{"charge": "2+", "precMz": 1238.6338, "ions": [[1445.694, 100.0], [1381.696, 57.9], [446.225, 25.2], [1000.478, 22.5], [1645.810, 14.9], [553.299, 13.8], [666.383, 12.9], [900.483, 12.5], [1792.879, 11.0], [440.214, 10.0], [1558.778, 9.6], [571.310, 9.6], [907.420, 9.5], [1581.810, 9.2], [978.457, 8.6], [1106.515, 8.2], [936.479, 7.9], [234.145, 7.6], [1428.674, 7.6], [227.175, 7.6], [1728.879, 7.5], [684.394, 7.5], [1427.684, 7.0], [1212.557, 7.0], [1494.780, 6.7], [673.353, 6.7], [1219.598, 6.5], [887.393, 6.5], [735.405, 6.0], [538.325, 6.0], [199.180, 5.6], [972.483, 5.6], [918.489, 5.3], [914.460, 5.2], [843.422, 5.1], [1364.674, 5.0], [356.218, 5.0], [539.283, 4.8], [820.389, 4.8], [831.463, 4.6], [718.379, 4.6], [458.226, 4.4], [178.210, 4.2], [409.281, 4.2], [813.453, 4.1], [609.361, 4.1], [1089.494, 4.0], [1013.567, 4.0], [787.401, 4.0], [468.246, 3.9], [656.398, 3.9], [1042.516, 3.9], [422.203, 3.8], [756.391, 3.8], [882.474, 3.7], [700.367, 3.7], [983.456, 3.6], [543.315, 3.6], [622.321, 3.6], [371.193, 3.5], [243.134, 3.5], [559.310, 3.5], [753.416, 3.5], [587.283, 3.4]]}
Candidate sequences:
1) ILEAGSLFSIPEIQASM(ox)NLPDSK, secure, 99%
Modifications: oxidation on M17
Monoisotopic mass: 2475.2567 Da
Matched intensity: 80%
Backbone bonds with an ion: 16 of 22
Residues whose order the peaks leave open: A4-S6, P11-E12, P20-D21, S22-K23
Labelled peaks: 234.145 y2, 446.225 y4, 559.310 y5, 673.353 y6, 820.389 y7, 907.420 y8, 978.457 y9, 1106.515 y10, 1219.598 y11, 1445.694 y13, 1558.778 y14, 1645.810 y15, 1792.879 y16, 227.175 b2, 356.218 b3, 571.310 b6, 684.394 b7, 831.463 b8, 918.489 b9, 756.391 y7-CH4SO, 843.422 y8-CH4SO, 914.460 y9-CH4SO, 1042.516 y10-CH4SO, 1089.494 y10-NH3, 1381.696 y13-CH4SO, 1427.684 y13-H2O, 1428.674 y13-NH3, 1494.780 y14-CH4SO, 1581.810 y15-CH4SO, 1728.879 y16-CH4SO, 553.299 b6-H2O, 666.383 b7-H2O, 813.453 b8-H2O, 900.483 b9-H2O, 1013.567 b10-H2O, 199.180 a2, 543.315 a6, 656.398 a7, 243.134 int(LE), 371.193 int(EIQ), 440.214 int(NLPD), 468.246 int(PEIQ), 539.283 int(PEIQA)

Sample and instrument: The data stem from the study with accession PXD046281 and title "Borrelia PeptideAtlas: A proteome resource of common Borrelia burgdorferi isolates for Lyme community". The sample comes from Borreliella burgdorferi. Experimental condition: run type: fraction series; strain: B31-5A4; extract: total proteome, high pH reversed-phase fractionation; fraction: fraction 8.